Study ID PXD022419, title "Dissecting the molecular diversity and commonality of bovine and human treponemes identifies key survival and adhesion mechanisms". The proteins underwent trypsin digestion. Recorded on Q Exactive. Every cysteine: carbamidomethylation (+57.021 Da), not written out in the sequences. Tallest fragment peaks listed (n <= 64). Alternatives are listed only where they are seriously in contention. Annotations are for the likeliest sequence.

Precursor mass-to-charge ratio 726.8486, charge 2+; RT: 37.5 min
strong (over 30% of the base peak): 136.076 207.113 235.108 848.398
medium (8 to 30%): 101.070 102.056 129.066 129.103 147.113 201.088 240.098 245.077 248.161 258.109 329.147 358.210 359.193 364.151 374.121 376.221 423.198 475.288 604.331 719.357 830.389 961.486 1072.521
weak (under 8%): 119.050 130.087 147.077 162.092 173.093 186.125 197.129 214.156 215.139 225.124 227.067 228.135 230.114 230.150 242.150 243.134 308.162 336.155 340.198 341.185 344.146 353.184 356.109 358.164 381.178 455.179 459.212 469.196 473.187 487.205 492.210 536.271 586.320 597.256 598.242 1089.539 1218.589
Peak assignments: 147.113 = y1 | 248.161 = y2 | 376.221 = y3 | 475.288 = y4 | 604.331 = y5 | 719.357 = y6 | 848.398 = y7 | 961.486 = y8 | 1089.539 = y9 | 1218.589 = y10 | 235.108 = b2 | 364.151 = b3 | 492.210 = b4 | 129.103 = y1-H2O | 130.087 = y1-NH3 | 230.150 = y2-H2O | 358.210 = y3-H2O | 359.193 = y3-NH3 | 586.320 = y5-H2O | 830.389 = y7-H2O | 1072.521 = y9-NH3 | 536.271 = y9-H2O++ | 207.113 = a2 | 336.155 = a3 | 173.093 = internal AE-CO | 201.088 = internal AE | 214.156 = internal QL-CO | 215.139 = internal LE-CO | 225.124 = internal LE-H2O | 227.067 = internal ED-H2O | 228.135 = internal VQ | 230.114 = internal QT | 240.098 = internal EQ-H2O | 242.150 = internal QL | 243.134 = internal LE | 245.077 = internal ED | 258.109 = internal EQ | 329.147 = internal AEQ | 344.146 = internal DEV | 356.109 = internal EDE-H2O | 358.164 = internal LED | 374.121 = internal EDE | 473.187 = internal EDEV | 487.205 = internal LEDE | 101.070 = imm Q | 102.056 = imm E | 136.076 = imm Y
Peptide candidates:
- YAEQLEDEVQTK (confidence 99%)
Modifications: none; Theoretical neutral mass: 1451.6780 Da; Intensity explained: 88%; From protein: Polyribonucleotide nucleotidyltransferase (pnp, A0A0B7H0R7); Precursor neutral mass: 1451.683 Da; Stretches of unproven order: Y1-A2